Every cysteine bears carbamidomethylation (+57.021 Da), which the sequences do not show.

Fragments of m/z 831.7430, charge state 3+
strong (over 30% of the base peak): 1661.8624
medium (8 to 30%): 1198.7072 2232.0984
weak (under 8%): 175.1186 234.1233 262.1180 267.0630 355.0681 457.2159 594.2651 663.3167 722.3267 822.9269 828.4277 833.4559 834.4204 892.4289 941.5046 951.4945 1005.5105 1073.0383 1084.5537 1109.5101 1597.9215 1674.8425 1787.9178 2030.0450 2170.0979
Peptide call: NFSDNQLQEGK[+14.0157]NVIGLQM[+15.9949]GTNR (less likely); alternatively NFSD[+14.0157]NQLQEGKNVIGLQM[+15.9949]GTNR (less likely); alternatively NFSDNQLQE[+14.0157]GKNVIGLQM[+15.9949]GTNR (less likely)
Positional isomers that this scan does not fully resolve.
Assigned peaks (top candidate):
  175.1186 y_1
  594.2651 y_5
  722.3267 y_6
  892.4289 y_8
  1005.5105 y_9
  1674.8425 y_15
  2030.0450 y_18
  1073.0383 y_19(2+)
  2232.0984 y_20
  262.1180 b_2
  828.4277 y_8-CH4SO
  234.1233 a_2

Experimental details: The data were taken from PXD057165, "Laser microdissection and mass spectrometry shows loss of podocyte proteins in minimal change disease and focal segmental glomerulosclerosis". The specimen is from Homo sapiens. Experimental condition: material: kidney glomeruli (laser-microdissected, FFPE biopsy); clinical group: primary focal segmental glomerulosclerosis. The digest was prepared with trypsin. What were the spectra measured on? Q Exactive.